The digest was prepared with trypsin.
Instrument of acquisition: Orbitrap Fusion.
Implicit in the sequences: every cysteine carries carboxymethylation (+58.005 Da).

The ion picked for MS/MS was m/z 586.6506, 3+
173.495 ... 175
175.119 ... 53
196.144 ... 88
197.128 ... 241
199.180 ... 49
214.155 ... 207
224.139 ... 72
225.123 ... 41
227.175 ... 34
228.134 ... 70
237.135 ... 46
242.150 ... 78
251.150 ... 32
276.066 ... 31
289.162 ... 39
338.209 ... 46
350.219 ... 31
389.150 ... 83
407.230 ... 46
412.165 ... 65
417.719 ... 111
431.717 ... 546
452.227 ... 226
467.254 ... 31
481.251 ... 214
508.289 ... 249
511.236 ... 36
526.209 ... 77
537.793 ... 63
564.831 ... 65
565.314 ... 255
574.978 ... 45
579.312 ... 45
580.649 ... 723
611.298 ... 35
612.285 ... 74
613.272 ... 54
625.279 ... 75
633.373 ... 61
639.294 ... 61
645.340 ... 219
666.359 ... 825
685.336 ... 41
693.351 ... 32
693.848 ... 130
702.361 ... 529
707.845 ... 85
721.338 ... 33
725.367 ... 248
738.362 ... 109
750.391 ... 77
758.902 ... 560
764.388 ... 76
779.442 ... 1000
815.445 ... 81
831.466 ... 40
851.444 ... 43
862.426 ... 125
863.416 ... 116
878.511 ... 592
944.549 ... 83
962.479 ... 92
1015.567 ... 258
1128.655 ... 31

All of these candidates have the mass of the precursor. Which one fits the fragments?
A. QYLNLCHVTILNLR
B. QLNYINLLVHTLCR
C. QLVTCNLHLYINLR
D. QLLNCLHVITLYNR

QLLNCLHVITLYNR, listed as D. Matches (b and y ions) = 2 for A, 4 for B, 4 for C and 16 for D.

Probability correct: 0.99
Peak assignments:
y6	779.442
y5	666.359
p-H2O+++	580.649
y7	878.511
y12++	758.902
b7-H2O++	431.717
y11++	702.361
y8	1015.567
y4	565.314
y8++	508.289
b6-H2O	725.367
y3	452.227
y10++	645.340
b8-H2O++	481.251
a2	214.155
y11-NH3++	693.848
b7-H2O	862.426
b7-NH3	863.416
b8-NH3	962.479
int LNC	389.150
y13++	815.445
b2	242.150
int NCLH	526.209
y12-NH3++	750.391
b5-H2O	612.285
b2-H2O	224.139
int LN	228.134
y9++	564.831
int CLH	412.165
b9-H2O++	537.793
b5-NH3	613.272
y1	175.119
int LL-CO	199.180
int HV	237.135
b3-NH3	338.209
b2-NH3	225.123
y2	289.162
int CLHV	511.236
int LL	227.175
int LH	251.150
y11-H2O++	693.351
int NC	276.066
int LHV	350.219
y9	1128.655